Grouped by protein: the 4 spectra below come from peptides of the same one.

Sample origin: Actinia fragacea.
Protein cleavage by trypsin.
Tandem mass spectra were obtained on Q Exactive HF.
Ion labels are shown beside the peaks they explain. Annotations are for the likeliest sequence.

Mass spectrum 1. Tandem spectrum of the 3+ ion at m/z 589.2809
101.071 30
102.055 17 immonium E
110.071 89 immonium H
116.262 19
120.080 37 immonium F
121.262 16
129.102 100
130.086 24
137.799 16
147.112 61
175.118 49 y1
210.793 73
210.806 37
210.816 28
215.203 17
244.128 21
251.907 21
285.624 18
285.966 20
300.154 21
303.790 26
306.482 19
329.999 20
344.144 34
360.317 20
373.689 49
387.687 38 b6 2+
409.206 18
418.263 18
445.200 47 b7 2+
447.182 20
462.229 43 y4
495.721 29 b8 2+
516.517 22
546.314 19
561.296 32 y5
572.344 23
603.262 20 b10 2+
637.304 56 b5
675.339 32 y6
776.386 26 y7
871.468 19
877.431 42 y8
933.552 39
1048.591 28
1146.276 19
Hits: {"FRDFAHDTTNVGTER": "99%"}

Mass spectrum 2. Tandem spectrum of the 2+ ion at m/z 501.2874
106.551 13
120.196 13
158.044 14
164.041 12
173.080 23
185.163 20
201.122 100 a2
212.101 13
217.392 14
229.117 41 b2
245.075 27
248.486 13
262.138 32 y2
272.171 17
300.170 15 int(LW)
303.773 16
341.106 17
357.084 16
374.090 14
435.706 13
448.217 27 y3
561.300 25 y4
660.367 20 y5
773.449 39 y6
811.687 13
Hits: {"DLLVLWDK": "99%"}

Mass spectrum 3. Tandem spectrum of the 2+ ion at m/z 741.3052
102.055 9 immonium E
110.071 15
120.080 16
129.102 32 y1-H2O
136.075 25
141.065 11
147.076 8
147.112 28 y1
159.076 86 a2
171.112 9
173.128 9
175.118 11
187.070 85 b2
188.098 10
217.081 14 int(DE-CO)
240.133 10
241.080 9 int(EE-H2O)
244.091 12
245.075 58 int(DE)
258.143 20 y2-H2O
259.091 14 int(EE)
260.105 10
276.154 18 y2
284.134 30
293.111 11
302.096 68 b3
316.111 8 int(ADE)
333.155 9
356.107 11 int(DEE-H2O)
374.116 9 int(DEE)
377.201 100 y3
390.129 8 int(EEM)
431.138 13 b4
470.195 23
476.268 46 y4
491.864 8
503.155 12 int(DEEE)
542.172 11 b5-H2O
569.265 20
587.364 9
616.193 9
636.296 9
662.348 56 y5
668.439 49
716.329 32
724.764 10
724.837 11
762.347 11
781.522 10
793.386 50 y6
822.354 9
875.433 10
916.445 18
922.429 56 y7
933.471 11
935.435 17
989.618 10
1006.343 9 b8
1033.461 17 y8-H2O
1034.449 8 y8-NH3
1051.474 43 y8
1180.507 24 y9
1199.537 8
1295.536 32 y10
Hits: {"DADEEEMWVTEK": "90%"}

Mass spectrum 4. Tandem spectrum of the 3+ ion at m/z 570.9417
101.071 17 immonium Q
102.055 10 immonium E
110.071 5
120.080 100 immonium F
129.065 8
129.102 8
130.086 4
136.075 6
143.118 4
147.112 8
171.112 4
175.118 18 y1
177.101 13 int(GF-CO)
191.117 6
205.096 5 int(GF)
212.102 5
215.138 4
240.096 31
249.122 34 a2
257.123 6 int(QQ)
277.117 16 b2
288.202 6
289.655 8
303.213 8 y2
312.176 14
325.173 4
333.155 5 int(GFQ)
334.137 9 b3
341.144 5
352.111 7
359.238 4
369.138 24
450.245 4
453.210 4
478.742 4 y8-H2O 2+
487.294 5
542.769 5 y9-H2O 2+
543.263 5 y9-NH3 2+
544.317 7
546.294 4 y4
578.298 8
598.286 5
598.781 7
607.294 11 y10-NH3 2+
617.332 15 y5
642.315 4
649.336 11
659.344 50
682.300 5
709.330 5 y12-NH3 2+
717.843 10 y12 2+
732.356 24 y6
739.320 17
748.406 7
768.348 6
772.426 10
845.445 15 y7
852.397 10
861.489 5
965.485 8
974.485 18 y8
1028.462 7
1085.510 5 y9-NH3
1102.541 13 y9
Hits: {"FEGFQQELDANEKR": "99%"}

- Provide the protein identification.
  Spectrin beta chain (LOC116290061, A0A6P8HCV3, Actinia tenebrosa).